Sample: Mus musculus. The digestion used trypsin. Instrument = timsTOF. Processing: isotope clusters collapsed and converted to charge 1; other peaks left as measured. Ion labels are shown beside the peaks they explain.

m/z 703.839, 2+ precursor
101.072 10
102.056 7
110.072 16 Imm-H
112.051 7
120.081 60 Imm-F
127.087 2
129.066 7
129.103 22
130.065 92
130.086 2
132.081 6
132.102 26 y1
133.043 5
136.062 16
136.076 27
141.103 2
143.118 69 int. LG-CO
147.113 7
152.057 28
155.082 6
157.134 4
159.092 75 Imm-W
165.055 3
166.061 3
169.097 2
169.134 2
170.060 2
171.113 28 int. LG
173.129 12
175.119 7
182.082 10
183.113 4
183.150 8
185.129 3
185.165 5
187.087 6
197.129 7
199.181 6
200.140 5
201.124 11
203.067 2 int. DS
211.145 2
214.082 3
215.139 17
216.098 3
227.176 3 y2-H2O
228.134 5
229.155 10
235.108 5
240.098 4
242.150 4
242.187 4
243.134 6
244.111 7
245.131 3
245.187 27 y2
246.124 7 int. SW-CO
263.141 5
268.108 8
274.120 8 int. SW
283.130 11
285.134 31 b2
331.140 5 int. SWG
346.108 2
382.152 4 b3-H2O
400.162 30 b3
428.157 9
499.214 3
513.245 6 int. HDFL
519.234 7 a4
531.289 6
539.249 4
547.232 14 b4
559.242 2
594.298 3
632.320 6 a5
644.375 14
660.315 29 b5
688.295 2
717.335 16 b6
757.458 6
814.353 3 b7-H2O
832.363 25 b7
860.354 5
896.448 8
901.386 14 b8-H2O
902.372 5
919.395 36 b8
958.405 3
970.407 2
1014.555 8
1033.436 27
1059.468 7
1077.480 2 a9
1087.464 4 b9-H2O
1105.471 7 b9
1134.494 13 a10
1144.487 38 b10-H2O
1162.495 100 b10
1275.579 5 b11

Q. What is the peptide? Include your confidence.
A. FHDFLGDSWGIL - 99%

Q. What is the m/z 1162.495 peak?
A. The peak at m/z 1162.495 is assigned to b10, which represents the first 10 residues (FHDFLGDSWG), charge 1+.

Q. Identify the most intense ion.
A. The identity of the m/z 1162.495 peak is b10: the first 10 residues (FHDFLGDSWG), charge 1+.

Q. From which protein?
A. Peroxiredoxin-6 (Prdx6, O08709), residues 25 to 36.

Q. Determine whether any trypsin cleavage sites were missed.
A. Zero missed sites.